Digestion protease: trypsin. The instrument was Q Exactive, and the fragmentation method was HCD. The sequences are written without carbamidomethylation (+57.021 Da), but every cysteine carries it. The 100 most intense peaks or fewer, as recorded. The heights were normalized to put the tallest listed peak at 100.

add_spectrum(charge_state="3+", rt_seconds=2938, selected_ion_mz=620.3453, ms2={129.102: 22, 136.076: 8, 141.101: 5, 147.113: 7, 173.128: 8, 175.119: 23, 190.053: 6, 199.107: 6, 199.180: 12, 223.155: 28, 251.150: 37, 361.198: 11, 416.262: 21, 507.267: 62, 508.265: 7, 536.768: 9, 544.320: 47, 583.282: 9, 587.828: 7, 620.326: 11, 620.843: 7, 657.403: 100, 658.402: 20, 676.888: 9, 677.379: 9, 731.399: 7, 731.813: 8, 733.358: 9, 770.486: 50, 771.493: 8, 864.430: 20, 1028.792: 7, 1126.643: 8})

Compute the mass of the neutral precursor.
Neutral mass: 1858.014 Da; formula: (m/z − 1.00728) × 3.

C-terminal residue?
That is arginine (R).

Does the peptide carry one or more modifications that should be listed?
Yes, a diglycine remnant of ubiquitin on K8.

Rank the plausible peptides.
HLQQPENK[GG]ILQQLR
Assignment confidence: very strong

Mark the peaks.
[(657.403, "y5"), (507.267, "b4"), (770.486, "y6"), (544.320, "y4"), (251.150, "b2"), (223.155, "a2"), (175.119, "y1"), (416.262, "y3"), (658.402, "y5 iso1"), (361.198, "b3-H2O"), (583.282, "int(PENK[GG])"), (733.358, "b6"), (676.888, "y10 2+"), (771.493, "y6 iso1")]

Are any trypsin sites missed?
No missed sites.